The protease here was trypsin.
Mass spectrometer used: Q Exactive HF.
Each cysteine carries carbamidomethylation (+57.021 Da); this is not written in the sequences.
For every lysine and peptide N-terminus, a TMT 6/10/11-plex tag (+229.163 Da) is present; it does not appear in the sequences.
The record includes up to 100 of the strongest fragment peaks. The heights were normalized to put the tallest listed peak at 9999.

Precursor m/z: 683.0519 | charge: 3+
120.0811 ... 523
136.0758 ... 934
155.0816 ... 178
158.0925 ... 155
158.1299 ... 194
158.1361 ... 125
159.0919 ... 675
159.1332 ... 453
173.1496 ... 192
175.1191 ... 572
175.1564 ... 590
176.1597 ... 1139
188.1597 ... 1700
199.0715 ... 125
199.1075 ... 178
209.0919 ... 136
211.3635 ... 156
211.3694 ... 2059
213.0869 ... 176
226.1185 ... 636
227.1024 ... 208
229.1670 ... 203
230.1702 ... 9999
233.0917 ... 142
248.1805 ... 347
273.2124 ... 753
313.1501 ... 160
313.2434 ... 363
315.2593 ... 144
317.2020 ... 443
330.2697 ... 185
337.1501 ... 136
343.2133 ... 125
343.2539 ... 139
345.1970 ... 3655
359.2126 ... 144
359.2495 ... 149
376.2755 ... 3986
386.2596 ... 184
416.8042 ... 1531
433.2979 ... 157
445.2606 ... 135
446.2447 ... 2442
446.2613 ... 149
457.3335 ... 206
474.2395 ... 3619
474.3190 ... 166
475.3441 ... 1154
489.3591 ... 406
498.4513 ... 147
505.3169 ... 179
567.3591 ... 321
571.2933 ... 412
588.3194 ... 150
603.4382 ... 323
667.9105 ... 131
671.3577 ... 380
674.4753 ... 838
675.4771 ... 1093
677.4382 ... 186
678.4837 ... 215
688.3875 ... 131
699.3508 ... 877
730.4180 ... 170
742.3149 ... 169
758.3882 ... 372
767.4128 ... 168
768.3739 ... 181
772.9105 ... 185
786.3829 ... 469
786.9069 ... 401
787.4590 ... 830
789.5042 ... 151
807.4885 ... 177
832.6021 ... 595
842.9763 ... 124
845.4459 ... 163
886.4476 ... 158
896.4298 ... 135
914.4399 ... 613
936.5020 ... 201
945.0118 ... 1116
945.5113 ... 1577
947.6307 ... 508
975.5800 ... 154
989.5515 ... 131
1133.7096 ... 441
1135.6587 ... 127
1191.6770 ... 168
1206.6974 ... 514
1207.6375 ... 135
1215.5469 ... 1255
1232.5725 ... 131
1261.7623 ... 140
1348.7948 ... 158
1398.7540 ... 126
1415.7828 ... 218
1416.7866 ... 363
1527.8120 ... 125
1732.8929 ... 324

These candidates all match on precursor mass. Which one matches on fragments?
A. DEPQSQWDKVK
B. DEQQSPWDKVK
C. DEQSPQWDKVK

A, which is DEPQSQWDKVK. Match counts for b and y ions: 19 for A, 14 for B and 16 for C.

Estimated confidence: almost certain
Peaks accounted for:
  159.0919 imm W
  199.1075 int EP-CO
  209.0919 int EP-H2O
  226.1185 int PQ
  227.1024 int EP
  230.1702 whole tag
  313.1501 int PQS
  317.2020 a1
  345.1970 b1
  359.2495 y1-NH3
  376.2755 y1
  416.8042 y3^2
  446.2447 a2
  457.3335 y2-H2O
  474.2395 b2
  474.3190 y4^2
  475.3441 y2
  567.3591 y5^2
  571.2933 b3
  671.3577 a4
  699.3508 b4
  730.4180 y8-NH3^2
  742.3149 int PQSQWD
  758.3882 a5
  768.3739 b5-H2O
  786.3829 b5
  786.9069 b9^2
  787.4590 y9^2
  832.6021 y3
  842.9763 y10-H2O^2
  886.4476 a6
  896.4298 b6-H2O
  914.4399 b6
  947.6307 y4
  1133.7096 y5
  1215.5469 b8
  1261.7623 y6
  1348.7948 y7